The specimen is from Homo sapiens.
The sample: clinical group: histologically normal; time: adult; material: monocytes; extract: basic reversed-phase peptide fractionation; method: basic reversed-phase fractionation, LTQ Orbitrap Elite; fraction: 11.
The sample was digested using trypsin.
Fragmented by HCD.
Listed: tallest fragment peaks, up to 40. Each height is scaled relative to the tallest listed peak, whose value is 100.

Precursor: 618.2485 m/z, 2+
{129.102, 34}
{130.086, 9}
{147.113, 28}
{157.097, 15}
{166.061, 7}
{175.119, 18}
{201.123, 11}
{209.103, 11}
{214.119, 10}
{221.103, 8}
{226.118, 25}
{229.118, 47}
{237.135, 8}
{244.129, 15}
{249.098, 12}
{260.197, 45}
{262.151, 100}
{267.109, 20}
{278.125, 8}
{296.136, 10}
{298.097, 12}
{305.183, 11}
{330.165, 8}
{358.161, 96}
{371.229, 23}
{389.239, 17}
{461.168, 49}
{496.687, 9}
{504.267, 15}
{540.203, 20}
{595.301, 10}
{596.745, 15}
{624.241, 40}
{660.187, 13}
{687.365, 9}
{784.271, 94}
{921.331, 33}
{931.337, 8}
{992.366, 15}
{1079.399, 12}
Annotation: y1 +R = 175.119, y2 +S = 262.151, y5 +SC[+57.0215]D = 624.241, y6 +C[+57.0215] = 784.271, y7 +H = 921.331, y7^2 = 461.168, y8 +A = 992.366, y8^2 = 496.687, y9 +S = 1079.399, y9^2 = 540.203, b1 +[+43.0058]-L = 157.097, b2 +S = 244.129, b2-18 = 226.118, a1 = 129.102, int. AH = 209.103, int. SAH-18 = 278.125, int. SAH = 296.136, int. HC[+57.0215] = 298.097
Putative peptide: [+43.0058]-LSAHC[+57.0215]SC[+57.0215]DSR
Chance of being right: 99%
Elemental formula: C45H74N18O19S2
Monoisotopic mass: 1234.4819 Da
Precursor mass error: +0.4 ppm
Share of listed intensity explained: 55%
Backbone bonds with an ion: 7 of 9